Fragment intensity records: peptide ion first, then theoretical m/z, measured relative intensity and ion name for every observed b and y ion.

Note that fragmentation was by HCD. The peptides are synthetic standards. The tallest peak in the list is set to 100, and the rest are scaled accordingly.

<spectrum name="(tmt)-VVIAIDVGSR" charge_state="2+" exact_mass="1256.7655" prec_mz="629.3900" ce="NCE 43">
<masses>175.119 262.151 319.172 329.239 418.241 428.307 533.268 541.391 612.428 717.389 725.512 830.473 840.539 929.541</masses>
<heights>43 3 9 52 100 44 4 33 34 12 7 13 30 18</heights>
<assignment>"y1" "y2" "y3" "b1" "y4" "b2" "y5" "b3" "b4" "y7" "b5" "y8" "b6" "y9"</assignment>
</spectrum>

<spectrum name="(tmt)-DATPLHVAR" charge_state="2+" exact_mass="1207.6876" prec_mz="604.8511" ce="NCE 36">
<masses>175.119 246.156 345.197 416.234 432.742 482.283 517.282 517.795 614.335 692.420 727.419 793.468 864.505 963.546</masses>
<heights>97 8 46 14 52 16 71 8 3 33 100 8 75 8</heights>
<assignment>"y1" "y2" "b1" "b2" "b6++" "y4" "b3" "b8++" "b4" "y6" "b5" "y7" "y8" "b7"</assignment>
</spectrum>

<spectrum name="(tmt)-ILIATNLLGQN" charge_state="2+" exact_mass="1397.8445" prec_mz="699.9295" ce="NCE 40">
<masses>133.061 261.119 318.141 343.254 431.225 456.338 569.422 640.460 741.507 855.550 968.634 1081.718 1138.740</masses>
<heights>17 9 7 55 2 94 100 77 50 100 26 2 1</heights>
<assignment>"y1" "y2" "y3" "b1" "y4" "b2" "b3" "b4" "b5" "b6" "b7" "b8" "b9"</assignment>
</spectrum>

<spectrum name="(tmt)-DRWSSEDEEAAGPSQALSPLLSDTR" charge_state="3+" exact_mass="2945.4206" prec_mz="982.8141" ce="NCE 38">
<masses>175.119 251.153 276.167 345.197 391.194 401.227 431.224 478.226 495.746 501.298 553.259 591.310 617.781 682.302 717.820 753.339 781.850 801.446 830.376 873.892 888.479 937.921 973.440 990.484 1001.563 1072.600 1105.511 1200.658 1234.554 1287.690 1384.743 1434.633 1441.765 1505.671 1512.802 1562.692</masses>
<heights>15 2 100 9 4 4 2 9 5 5 52 12 16 59 41 19 23 43 3 10 41 12 10 3 26 24 15 5 4 7 8 4 6 5 4 4</heights>
<assignment>"y1" "b2++" "y2" "b1" "y3" "y7++" "b5++" "y4" "b6++" "b2" "b7++" "y5" "b8++" "b9++" "b10++" "b11++" "b12++" "y7" "b13++" "b14++" "y8" "b15++" "b16++" "b6" "y9" "y10" "b7" "y11" "b8" "y12" "y13" "b10" "y14" "b11" "y15" "b12"</assignment>
</spectrum>

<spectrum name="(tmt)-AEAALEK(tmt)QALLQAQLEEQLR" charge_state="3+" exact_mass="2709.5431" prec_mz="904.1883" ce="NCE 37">
<masses>175.119 288.203 301.207 416.262 430.250 501.287 545.304 572.324 586.358 650.387 674.347 685.408 685.906 742.448 787.431 798.990 814.451 863.019 915.489 949.057 962.567 986.527 1013.578 1019.109 1070.120 1083.630 1105.639 1114.585 1141.157 1205.679 1227.669 1268.723 1340.753 1411.790 1539.849</masses>
<heights>59 9 34 34 47 31 38 44 38 72 12 34 100 88 16 47 28 41 16 22 19 31 9 6 6 6 6 28 9 6 25 9 12 12 3</heights>
<assignment>"y1" "y2" "b1" "y3" "b2" "b3" "y4" "b4" "b7++" "b8++" "y5" "b5" "b9++" "b10++" "y6" "b11++" "b6" "b12++" "y7" "y14++" "b14++" "y8" "y15++" "b15++" "y16++" "b16++" "y17++" "y9" "y18++" "y19++" "y10" "b19++" "y11" "y12" "y13"</assignment>
</spectrum>

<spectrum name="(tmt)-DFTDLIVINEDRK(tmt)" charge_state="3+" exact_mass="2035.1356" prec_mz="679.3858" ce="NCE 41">
<masses>266.692 324.206 345.197 376.276 388.727 445.748 492.266 502.290 532.377 551.825 593.313 608.367 647.404 664.909 708.340 722.422 772.946 776.446 821.424 830.941 846.480 890.489 934.508 1003.573 1033.577 1102.642 1146.661 1215.726 1328.810 1389.746 1443.837 1504.773 1544.885</masses>
<heights>33 14 33 24 3 3 11 4 14 6 8 4 4 19 100 5 6 3 72 3 10 15 39 18 16 20 3 11 3 2 5 3 2</heights>
<assignment>"y2++" "y3++" "b1" "y1" "y4++" "y5++" "b2" "y6++" "y2" "y7++" "b3" "y8++" "y3" "y9++" "b4" "y10++" "y11++" "y4" "b5" "b12++" "y12++" "y5" "b6" "y6" "b7" "y7" "b8" "y8" "y9" "b10" "y10" "b11" "y11"</assignment>
</spectrum>

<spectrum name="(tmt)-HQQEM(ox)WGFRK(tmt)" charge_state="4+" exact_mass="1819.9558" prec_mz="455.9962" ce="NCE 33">
<masses>184.118 248.147 266.692 312.177 340.226 367.229 368.737 376.276 376.698 450.216 461.777 495.288 535.294 571.766 599.816 623.346 663.845 727.874 752.389</masses>
<heights>23 28 2 28 5 100 37 10 19 6 50 25 21 1 26 21 12 2 2</heights>
<assignment>"b1++" "b2++" "y2++" "b3++" "y3++" "b1" "y4++" "y1" "b4++" "b5++" "y5++" "b2" "y6++" "b7++" "y7++" "b3" "y8++" "y9++" "b4"</assignment>
</spectrum>

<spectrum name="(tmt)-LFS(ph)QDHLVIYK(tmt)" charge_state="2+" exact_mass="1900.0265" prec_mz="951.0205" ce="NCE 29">
<masses>343.254 376.276 490.323 539.339 652.423 751.492 864.576 900.407 1001.635 1037.465 1116.661 1244.720 1362.702</masses>
<heights>59 83 46 95 74 46 25 43 100 17 26 26 12</heights>
<assignment>"b1" "y1" "b2" "y2" "y3" "y4" "y5" "b5" "y6" "b6" "y7" "y8" "b9"</assignment>
</spectrum>

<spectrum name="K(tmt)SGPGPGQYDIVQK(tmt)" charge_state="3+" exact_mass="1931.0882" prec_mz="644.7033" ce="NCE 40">
<masses>252.671 302.205 328.700 376.276 377.226 405.737 445.297 469.766 502.319 504.334 551.298 603.403 656.393 716.487 810.467 831.514 938.526 994.577 1216.616</masses>
<heights>2 2 5 100 5 6 40 7 61 100 5 89 85 34 15 36 12 22 8</heights>
<assignment>"y2++" "y3++" "b5++" "y1" "b6++" "b7++" "b2" "b8++" "b3" "y2" "b9++" "y3" "b5" "y4" "b7" "y5" "b8" "y6" "b10"</assignment>
</spectrum>

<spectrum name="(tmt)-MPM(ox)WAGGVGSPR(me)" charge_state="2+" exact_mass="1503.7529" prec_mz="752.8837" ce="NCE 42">
<masses>189.135 286.187 361.211 373.219 430.241 458.263 524.256 529.309 586.331 605.299 643.352 714.389 791.378 900.469 976.458</masses>
<heights>29 24 100 3 8 8 3 4 8 7 21 22 3 18 3</heights>
<assignment>"y1" "y2" "b1" "y3" "y4" "b2" "y10++" "y5" "y6" "b3" "y7" "y8" "b4" "y9" "b7"</assignment>
</spectrum>